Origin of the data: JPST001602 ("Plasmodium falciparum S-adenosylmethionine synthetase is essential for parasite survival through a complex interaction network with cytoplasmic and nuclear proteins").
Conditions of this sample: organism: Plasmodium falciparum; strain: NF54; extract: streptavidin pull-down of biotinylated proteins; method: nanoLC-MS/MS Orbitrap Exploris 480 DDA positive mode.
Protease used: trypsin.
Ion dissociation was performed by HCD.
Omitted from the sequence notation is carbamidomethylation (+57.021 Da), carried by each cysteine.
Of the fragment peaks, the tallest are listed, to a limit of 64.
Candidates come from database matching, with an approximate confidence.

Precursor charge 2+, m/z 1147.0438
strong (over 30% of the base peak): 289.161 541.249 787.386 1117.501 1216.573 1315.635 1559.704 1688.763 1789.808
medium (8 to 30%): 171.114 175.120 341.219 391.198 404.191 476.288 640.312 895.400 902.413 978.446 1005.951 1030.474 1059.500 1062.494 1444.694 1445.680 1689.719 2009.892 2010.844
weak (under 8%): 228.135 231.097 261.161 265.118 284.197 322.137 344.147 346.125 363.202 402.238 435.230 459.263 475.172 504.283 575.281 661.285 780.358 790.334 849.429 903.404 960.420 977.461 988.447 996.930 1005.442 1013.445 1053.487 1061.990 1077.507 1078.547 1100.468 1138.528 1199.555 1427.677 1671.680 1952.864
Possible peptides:
  GILGYTEDEVVSQDFVHDNR - very strong
Monoisotopic mass: 2292.0659 Da
Precursor mass error: +3.1 ppm
Bonds covered: 18 of 19
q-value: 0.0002
Precursor neutral mass: 2292.073 Da
Peaks accounted for:
b(2)	171.114
y(1)	175.120
int. TE	231.097
int. YT	265.118
b(3)	284.197
y(2)	289.161
b(4)	341.219
int. DEV	344.147
int. TED	346.125
y(3)	404.191
a(5)	476.288
b(5)	504.283
y(4)	541.249
y(5)	640.312
y(13)²⁺	780.358
y(6)	787.386
y(15)²⁺	895.400
y(7)	902.413
b(9)-H2O	960.420
b(9)	978.446
y(17)-NH3²⁺	996.930
y(17)²⁺	1005.442
y(17)²⁺+i	1005.951
y(8)-NH3	1013.445
y(8)	1030.474
y(18)-NH3²⁺	1053.487
b(10)-H2O	1059.500
y(18)²⁺	1061.990
y(18)²⁺+i	1062.494
b(10)	1077.507
y(9)-NH3	1100.468
y(9)	1117.501
p-NH3²⁺	1138.528
y(10)-NH3	1199.555
y(10)	1216.573
y(11)	1315.635
y(12)-NH3	1427.677
y(12)	1444.694
y(13)	1559.704
y(14)	1688.763
y(15)	1789.808
y(16)	1952.864
y(17)	2009.892